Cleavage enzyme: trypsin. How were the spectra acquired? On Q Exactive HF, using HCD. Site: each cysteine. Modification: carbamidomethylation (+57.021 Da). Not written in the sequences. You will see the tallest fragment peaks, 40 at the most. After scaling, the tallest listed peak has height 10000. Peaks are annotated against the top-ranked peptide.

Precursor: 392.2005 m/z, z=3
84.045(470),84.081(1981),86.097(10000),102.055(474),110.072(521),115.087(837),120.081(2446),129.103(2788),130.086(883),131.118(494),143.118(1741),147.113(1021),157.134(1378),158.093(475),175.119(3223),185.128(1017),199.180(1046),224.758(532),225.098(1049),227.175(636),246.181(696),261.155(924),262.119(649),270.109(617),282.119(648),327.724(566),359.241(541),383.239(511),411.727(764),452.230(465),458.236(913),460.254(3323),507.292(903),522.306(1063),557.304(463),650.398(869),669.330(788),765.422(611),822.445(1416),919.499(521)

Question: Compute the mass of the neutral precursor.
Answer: 1173.580 Da; that is (m/z − 1.00728) times 3.

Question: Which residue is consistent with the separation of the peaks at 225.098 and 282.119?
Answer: For a gap of 57.021, the match is glycine (G), with residue mass 57.021.

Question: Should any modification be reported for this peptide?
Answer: Modifications to report: none.

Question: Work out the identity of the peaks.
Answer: K-NH3 immonium = 84.081; L/I immonium = 86.097; H immonium = 110.072; F immonium = 120.081; y1-H2O = 129.103; y1-NH3 = 130.086; y1 = 147.113; b2 = 225.098; y2 = 246.181; internal GGF = 262.119; b3 = 282.119; b5 = 452.230; y5 = 507.292

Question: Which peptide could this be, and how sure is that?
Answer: SHGLGDTGGFVK (prob. 0.99)
Probable co-eluting peptide: IAAPGDKYLAR, charge 3, m/z 392.23; its peaks: y1 = 175.119; b2 = 185.128; y3 = 359.241; y4 = 522.306; y5 = 650.398; y6 = 765.422; y7 = 822.445; y8 = 919.499